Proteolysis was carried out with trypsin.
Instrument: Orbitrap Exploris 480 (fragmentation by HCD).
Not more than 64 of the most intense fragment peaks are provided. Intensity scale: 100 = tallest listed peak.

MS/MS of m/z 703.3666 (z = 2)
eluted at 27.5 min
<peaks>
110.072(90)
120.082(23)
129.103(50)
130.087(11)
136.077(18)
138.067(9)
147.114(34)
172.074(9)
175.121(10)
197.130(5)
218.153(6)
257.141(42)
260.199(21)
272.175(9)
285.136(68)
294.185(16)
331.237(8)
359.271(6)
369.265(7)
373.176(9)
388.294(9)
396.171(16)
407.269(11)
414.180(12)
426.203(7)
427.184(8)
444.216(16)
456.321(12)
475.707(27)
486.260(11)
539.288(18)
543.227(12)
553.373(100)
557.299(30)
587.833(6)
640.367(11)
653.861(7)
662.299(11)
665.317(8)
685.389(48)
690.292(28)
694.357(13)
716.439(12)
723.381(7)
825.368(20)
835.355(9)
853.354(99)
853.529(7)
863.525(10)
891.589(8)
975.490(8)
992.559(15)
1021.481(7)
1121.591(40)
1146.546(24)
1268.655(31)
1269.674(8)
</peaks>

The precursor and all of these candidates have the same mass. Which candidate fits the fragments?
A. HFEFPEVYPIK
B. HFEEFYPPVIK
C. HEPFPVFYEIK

The answer is B, HFEEFYPPVIK. Matched fragment ions of the b and y series: 8 for A, 17 for B and 4 for C.

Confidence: firm, 99%
Explained peaks: Imm-H (110.072); Imm-F (120.082); y(1)-H2O (129.103); y(1)-NH3 (130.087); Imm-Y (136.077); y(1) (147.114); internal PV (197.130); a(2) (257.141); y(2) (260.199); b(2) (285.136); internal PPV (294.185); y(3) (359.271); b(3)-H2O (396.171); internal PPVI (407.269); b(3) (414.180); b(6) 2+ (427.184); y(4) (456.321); b(7) 2+ (475.707); b(4) (543.227); y(5) (553.373); a(5) (662.299); b(5) (690.292); precursor-H2O 2+ (694.357); y(6) (716.439); b(6)-H2O (835.355); b(6) (853.354); y(8) (992.559); y(9) (1121.591); b(9) (1146.546); y(10) (1268.655)